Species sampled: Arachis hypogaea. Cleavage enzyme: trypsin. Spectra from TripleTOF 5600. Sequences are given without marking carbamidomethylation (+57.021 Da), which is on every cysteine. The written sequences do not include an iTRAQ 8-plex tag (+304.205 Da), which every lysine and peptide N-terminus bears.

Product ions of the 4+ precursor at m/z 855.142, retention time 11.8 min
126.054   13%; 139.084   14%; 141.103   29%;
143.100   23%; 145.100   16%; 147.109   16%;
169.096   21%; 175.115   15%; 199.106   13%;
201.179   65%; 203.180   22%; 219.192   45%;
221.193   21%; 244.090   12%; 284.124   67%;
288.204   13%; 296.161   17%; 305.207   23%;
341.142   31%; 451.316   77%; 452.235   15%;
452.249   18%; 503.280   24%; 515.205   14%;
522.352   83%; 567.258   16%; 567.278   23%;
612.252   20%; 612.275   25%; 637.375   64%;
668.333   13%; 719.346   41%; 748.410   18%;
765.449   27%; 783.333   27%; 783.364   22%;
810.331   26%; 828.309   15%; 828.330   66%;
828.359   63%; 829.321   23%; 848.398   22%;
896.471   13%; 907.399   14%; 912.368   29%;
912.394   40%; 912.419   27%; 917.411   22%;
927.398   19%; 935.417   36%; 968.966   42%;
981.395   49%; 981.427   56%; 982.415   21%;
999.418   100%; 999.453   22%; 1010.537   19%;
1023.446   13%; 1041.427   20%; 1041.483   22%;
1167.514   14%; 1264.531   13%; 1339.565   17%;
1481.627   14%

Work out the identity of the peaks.
451.316 is y1+, 522.352 is y2+, 637.375 is y3+, 765.449 is y4+, 896.471 is y5+, 1010.537 is y6+, 968.966 is y15++, 452.249 is b1+, 567.278 is b2+, 668.333 is b3+, 783.364 is b4+, 912.394 is b5+, 999.418 is b6+, 1167.514 is b8+, 1339.565 is b10+, 1481.627 is b12+, 748.410 is y4-NH3+, 503.280 is b2-CH4SO+, 848.398 is b5-CH4SO+, 981.427 is b6-H2O+, 1264.531 is b9-H2O+, 284.124 is internal PAD, 296.161 is internal PPT

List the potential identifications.
M[+15.9949]DTDESPADGAAPPTSNDTDVNMQDAK 99%

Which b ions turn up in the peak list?
b1, b2, b3, b4, b5, b6, b8, b10 and b12.

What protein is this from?
Heat shock 70 kDa protein (Ahy_B09g094800, A0A444XCH2), residues 521 to 547 (other genes whose proteins hold it: 1).

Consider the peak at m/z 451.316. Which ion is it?
The signal at m/z 451.316 corresponds to y1+, namely the last residue (K), charge 1+.

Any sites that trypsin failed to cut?
Zero.